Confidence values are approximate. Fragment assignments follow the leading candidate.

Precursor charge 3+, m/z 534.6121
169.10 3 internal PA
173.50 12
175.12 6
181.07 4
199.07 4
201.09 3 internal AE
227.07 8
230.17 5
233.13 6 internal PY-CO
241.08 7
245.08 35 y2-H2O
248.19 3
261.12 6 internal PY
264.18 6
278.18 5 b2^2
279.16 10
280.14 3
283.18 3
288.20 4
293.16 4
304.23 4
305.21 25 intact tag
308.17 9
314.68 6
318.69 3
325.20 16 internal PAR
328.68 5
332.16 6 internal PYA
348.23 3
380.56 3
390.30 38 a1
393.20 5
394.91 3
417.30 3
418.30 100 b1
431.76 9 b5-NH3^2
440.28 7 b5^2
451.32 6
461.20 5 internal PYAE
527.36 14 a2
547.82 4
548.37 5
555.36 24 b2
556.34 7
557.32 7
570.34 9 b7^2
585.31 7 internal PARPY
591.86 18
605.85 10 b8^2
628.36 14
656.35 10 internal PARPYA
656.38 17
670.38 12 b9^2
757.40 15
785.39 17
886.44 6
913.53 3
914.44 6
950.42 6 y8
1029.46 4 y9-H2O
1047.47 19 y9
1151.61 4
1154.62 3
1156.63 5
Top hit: [TMTpro]-LHPARPYAEED (prob. 99%)
Elemental formula: C65[13C]7H109N17[15N]2O22; Precursor error: -1.6 ppm; Intensity explained: 59%; Cleavages seen: 7 of 10; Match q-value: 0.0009; Protein's organism: Rattus norvegicus; Observed mass: 1600.814 Da; Order taken from the database: A4-R5, P6-Y7, E10-D11

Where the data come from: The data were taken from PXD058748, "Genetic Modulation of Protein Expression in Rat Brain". The sample under study is from Rattus norvegicus. Sample details: material: whole brain. Proteins were digested with trypsin. Tandem mass spectra were obtained on Orbitrap Fusion by means of HCD fragmentation.